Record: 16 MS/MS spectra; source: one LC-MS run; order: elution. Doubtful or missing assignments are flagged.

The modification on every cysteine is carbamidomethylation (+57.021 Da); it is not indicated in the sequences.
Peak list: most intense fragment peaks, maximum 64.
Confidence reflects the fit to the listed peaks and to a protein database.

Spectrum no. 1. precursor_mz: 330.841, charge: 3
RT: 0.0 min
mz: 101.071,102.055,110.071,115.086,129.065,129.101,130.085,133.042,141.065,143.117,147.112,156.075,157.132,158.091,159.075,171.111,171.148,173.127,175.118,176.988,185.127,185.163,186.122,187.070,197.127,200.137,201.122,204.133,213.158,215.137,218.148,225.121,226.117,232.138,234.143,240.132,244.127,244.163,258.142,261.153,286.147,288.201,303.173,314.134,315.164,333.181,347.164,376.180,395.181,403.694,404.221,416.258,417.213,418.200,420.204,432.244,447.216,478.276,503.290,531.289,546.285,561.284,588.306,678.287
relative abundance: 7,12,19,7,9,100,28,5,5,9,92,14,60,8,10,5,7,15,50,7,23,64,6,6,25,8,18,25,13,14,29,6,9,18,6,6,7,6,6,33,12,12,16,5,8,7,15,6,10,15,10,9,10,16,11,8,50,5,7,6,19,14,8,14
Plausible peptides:
1. AIKEESEGK, 90%
Peak labels:
ion	m/z
immonium E	102.055
y1-H2O	129.101
y1-NH3	130.085
y1	147.112
a2	157.132
b2	185.127
y2-H2O	186.122
y2	204.133
y3-H2O	315.164
y7-NH3++	395.181
y7++	403.694
y4	420.204
y6	678.287

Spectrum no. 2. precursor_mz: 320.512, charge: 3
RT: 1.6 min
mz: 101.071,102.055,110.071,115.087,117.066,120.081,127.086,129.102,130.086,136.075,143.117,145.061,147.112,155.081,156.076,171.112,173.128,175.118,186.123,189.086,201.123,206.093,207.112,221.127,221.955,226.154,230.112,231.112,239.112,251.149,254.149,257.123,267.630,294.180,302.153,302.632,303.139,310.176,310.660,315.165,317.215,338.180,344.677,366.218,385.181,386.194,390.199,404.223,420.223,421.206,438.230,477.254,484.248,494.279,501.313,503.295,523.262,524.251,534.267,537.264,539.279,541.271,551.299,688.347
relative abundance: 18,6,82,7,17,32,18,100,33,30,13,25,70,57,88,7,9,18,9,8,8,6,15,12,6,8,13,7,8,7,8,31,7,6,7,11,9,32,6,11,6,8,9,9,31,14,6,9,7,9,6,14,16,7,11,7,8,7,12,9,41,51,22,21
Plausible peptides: not identified

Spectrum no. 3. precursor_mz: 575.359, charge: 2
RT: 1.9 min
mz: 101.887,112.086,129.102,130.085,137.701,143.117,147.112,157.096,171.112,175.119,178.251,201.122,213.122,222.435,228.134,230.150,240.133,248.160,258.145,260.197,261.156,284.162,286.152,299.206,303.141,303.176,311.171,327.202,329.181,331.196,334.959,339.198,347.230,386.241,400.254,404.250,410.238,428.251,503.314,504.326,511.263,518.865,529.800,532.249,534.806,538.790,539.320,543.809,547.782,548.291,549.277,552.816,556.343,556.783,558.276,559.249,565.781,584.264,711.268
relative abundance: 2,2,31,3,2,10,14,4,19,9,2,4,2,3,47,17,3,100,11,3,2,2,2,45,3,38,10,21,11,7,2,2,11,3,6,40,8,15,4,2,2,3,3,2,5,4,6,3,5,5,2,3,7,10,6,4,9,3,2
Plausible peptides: not identified

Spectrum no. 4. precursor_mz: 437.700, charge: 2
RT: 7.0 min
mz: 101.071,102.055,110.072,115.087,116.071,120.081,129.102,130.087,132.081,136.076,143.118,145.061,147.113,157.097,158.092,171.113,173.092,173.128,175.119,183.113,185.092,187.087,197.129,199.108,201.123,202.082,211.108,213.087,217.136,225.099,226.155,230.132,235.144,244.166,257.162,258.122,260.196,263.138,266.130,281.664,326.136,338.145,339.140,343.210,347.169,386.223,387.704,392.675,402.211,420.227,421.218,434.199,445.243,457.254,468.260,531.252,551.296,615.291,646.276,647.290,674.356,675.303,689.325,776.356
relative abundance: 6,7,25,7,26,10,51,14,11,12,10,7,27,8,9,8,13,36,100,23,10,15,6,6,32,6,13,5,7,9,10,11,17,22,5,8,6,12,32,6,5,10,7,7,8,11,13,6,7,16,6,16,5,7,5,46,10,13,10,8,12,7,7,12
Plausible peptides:
1. EVDPSGDR, 90%
Peak labels:
ion	m/z
a1	102.055
y1-NH3	158.092
y1	175.119
a2	201.123
b2-H2O	211.108
y5++	266.130
b3-H2O	326.136
y3	347.169
y4	434.199
y5	531.252
y6	646.276

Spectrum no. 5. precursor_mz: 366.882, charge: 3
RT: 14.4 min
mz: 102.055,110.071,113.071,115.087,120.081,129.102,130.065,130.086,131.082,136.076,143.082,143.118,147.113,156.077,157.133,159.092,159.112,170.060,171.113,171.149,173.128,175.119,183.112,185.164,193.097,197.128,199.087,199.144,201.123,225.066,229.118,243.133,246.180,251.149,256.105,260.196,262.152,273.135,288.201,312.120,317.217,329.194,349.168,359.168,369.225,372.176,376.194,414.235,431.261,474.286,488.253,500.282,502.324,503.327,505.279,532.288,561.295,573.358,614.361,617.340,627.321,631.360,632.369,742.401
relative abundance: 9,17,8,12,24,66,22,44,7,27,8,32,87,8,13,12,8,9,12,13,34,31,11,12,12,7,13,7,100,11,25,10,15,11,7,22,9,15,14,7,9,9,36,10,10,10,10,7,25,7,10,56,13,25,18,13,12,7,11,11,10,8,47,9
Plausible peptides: unassigned

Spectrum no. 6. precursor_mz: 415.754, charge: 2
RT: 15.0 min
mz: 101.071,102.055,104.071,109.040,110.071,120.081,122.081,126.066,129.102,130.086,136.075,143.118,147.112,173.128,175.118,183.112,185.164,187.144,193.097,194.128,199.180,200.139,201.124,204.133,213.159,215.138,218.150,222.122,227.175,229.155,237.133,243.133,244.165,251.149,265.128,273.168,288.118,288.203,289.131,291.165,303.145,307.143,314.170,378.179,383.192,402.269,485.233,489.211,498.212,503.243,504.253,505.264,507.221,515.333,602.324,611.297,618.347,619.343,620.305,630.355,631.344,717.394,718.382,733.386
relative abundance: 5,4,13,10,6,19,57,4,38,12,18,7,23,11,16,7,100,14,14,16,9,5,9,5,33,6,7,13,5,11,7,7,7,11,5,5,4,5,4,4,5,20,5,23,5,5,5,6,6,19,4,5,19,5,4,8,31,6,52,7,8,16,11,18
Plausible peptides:
1. VLVLDSGK, 55%
2. LVAESLAK, 5%
3. another sequence or form, 40%
Another sequence also explains some of the peaks.
Peak labels under the best match:
ion	m/z
y1-H2O	129.102
y1-NH3	130.086
y1	147.112
a2	185.164
y2	204.133
b2	213.159
y3	291.165
y6	618.347

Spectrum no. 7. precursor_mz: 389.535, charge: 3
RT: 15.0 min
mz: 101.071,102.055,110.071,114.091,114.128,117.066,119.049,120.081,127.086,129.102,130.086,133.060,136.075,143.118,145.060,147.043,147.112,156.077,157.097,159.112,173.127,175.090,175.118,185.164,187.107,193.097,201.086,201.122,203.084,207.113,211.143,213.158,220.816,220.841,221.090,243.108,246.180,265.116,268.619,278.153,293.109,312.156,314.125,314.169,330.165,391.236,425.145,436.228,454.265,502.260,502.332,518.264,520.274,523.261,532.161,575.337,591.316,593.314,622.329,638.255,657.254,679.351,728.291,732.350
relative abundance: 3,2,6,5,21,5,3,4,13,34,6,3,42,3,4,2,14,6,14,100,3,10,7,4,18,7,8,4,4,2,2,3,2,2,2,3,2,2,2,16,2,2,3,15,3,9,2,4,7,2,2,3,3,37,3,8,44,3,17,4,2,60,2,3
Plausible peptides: no peptide assigned

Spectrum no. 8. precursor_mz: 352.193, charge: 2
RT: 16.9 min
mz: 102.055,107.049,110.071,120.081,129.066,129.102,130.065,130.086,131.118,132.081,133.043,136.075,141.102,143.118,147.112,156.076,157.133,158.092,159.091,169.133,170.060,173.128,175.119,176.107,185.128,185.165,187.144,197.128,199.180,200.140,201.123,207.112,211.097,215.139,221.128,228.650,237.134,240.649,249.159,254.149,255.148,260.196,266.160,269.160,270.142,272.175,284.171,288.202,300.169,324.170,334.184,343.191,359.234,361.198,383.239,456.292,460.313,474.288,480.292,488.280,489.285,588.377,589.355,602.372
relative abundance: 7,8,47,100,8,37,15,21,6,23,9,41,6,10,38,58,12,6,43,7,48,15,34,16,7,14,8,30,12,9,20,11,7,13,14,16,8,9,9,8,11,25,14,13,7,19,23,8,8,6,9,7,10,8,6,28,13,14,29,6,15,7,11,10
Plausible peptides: none found

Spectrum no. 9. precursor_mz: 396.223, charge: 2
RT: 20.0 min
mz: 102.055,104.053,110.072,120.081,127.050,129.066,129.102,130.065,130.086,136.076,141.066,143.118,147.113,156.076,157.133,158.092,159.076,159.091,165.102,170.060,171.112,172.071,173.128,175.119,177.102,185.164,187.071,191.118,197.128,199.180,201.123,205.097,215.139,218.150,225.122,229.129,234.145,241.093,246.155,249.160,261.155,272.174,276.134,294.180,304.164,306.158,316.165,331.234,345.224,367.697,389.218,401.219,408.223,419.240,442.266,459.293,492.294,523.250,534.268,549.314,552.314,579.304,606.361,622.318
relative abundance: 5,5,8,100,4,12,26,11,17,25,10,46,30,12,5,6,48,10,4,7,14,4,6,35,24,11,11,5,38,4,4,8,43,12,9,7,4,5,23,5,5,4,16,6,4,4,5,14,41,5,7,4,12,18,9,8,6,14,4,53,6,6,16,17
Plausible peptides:
1. EIGFVAR, 90%
Peak labels:
ion	m/z
a1	102.055
immonium F	120.081
y1-NH3	158.092
y1	175.119
a2	215.139
b2-H2O	225.122
y2-NH3	229.129
y2	246.155
internal GFV	304.164
y3	345.224
y4	492.294
y5	549.314

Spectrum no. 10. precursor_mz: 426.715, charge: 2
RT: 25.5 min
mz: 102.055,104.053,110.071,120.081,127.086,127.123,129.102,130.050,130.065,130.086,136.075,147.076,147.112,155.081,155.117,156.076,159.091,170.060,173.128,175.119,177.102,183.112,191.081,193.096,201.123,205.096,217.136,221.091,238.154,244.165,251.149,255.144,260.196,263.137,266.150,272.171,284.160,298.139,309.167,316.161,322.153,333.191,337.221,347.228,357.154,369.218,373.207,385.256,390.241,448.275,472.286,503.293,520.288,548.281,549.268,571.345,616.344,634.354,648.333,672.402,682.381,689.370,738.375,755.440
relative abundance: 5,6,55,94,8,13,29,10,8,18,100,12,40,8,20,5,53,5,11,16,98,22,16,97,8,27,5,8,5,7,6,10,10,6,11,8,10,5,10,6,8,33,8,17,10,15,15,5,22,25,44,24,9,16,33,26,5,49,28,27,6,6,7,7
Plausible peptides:
1. GFVSEWK, 60%
2. another sequence or form, 40%
Peak labels:
ion	m/z
immonium E	102.055
immonium F	120.081
y1-H2O	129.102
y1-NH3	130.086
y1	147.112
immonium W	159.091
a2	177.102
b2	205.096
y2-NH3	316.161
y2	333.191
y4	549.268
y5	648.333

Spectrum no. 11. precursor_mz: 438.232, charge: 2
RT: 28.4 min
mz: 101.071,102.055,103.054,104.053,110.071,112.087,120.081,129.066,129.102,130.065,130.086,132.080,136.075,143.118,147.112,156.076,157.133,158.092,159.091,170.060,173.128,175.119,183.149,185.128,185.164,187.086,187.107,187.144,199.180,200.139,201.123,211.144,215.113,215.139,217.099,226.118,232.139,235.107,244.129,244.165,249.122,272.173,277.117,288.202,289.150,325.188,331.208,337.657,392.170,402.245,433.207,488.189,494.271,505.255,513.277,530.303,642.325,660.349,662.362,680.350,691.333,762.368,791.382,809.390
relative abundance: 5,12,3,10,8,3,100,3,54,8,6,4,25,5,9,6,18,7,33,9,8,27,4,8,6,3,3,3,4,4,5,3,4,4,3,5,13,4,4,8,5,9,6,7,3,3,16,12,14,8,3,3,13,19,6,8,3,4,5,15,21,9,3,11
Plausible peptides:
1. LAWICGR, 95%
Peak labels:
ion	m/z
immonium R-NH3	112.087
a2	157.133
y1-NH3	158.092
immonium W	159.091
y1	175.119
b2	185.128
y2-NH3	215.113
y2	232.139
y5-NH3++	337.657
y3	392.170
y4	505.255
y5	691.333
y6	762.368
Probable co-eluting peptide: FDDKEWYVGR, charge 3, m/z 438.88; its peaks: y3 331.208, y4 494.271, y5 680.350, y6 809.390

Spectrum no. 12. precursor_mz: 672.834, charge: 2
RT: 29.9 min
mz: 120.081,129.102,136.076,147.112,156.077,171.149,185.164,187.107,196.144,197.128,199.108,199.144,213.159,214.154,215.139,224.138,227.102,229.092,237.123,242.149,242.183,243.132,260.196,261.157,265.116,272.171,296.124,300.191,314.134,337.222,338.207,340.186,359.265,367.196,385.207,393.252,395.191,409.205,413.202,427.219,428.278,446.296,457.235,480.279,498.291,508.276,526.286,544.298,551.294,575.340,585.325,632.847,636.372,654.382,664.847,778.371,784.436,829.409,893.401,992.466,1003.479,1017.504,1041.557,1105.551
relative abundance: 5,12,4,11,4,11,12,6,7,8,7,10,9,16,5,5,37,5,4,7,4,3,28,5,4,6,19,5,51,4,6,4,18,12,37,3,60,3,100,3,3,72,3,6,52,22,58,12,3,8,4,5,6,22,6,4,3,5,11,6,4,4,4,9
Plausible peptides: unidentified

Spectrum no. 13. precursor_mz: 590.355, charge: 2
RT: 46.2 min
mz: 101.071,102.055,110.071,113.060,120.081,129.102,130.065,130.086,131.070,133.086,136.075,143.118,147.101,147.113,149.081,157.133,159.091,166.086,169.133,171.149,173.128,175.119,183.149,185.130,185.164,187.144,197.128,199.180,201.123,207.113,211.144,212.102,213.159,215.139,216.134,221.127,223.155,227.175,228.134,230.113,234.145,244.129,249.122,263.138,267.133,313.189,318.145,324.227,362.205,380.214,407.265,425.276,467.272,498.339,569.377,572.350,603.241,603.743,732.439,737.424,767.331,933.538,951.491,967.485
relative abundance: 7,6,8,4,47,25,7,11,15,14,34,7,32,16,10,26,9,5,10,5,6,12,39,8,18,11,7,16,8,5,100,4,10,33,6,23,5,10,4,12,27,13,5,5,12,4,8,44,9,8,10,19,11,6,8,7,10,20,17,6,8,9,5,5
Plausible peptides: not identified

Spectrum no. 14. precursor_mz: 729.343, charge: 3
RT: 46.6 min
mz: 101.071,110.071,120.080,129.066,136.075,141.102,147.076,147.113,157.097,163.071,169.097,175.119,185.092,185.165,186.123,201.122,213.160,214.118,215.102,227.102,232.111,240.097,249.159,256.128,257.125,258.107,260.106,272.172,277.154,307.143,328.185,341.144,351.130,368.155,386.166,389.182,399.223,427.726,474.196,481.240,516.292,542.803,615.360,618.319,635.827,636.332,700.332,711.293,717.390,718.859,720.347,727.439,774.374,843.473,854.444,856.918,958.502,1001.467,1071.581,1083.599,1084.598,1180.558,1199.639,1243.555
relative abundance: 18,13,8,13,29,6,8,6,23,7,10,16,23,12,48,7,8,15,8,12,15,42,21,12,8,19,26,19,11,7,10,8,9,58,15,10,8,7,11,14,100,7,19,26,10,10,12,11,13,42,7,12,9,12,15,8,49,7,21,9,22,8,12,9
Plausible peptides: unassigned
Several fragments fit a peptide of similar m/z: EQQIDDLVPFPR, charge 2, m/z 728.88; its peaks: y1 175.119, b2 258.107, y2 272.172, b3 386.166, y4 516.292, y5 615.360, y7 843.473, y8 958.502, y9 1071.581, y10 1199.639

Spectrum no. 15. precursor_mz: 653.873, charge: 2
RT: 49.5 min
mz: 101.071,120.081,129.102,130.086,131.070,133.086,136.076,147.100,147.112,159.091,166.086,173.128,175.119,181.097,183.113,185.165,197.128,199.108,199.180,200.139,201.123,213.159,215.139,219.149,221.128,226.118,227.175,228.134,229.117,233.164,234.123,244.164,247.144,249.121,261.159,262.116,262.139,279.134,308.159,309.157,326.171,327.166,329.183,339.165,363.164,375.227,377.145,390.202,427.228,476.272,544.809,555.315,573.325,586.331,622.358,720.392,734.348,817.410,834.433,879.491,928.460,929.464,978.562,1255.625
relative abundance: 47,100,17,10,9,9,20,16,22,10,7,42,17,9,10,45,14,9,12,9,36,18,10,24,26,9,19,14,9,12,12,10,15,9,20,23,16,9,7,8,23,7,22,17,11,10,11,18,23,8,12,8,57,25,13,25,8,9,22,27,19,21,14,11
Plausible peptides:
1. SLQVGSIGSFLAK, 85%
2. another sequence or form, 15%
Peak labels:
ion	m/z
immonium Q	101.071
immonium F	120.081
y1-H2O	129.102
y1-NH3	130.086
y1	147.112
a2	173.128
b2-H2O	183.113
y2-H2O	200.139
b2	201.123
b3	329.183
y11-H2O++	544.809
y6	622.358
y9	879.491
y10	978.562

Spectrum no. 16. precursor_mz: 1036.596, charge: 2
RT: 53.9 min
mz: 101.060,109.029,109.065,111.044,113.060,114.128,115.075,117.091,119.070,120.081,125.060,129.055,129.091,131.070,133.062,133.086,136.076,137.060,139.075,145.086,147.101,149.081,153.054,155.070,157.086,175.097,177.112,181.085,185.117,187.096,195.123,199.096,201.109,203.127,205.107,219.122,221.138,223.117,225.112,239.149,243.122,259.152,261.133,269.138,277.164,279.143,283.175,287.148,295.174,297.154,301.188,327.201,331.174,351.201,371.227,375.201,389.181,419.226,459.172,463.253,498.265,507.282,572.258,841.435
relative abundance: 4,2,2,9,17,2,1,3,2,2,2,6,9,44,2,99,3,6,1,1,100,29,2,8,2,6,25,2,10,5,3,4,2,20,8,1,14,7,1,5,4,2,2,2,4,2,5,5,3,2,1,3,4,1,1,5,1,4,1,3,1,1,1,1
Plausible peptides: unassigned

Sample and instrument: Sample origin: Arabidopsis thaliana. The digest was prepared with trypsin. Peptides were fragmented with HCD and the spectra were recorded on LTQ.